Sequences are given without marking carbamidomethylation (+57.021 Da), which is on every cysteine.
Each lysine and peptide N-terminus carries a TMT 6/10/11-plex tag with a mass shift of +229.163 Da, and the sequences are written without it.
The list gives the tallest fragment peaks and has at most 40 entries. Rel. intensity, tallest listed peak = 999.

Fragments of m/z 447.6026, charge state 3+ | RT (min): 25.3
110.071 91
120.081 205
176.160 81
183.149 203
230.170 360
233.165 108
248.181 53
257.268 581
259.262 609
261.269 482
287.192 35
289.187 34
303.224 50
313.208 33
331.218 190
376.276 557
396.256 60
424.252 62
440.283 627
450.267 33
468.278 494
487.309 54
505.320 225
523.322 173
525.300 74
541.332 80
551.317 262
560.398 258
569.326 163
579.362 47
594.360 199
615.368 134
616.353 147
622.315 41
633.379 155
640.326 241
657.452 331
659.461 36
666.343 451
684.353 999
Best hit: THTDPIAK (99%)
Chemical formula: C54[13C]8H103N13[15N]2O17
Theoretical neutral mass: 1339.7865 Da
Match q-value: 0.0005
Organism: Bacillus subtilis
Measured neutral mass: 1339.786 Da
Stretches of unproven order: I6-A7
Explained peaks: imm. H = 110.071 | intact tag = 230.170 | a1 = 303.224 | b1 = 331.218 | y1 = 376.276 | a2 = 440.283 | b2-H2O = 450.267 | b2 = 468.278 | a3 = 541.332 | b3-H2O = 551.317 | y3 = 560.398 | b3 = 569.326 | y4 = 657.452 | b4-H2O = 666.343 | b4 = 684.353

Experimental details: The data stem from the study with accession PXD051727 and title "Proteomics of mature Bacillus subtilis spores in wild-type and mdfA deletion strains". The origin of the sample is Bacillus subtilis PY79. Protein digestion was performed with trypsin. These spectra were measured on Orbitrap Fusion.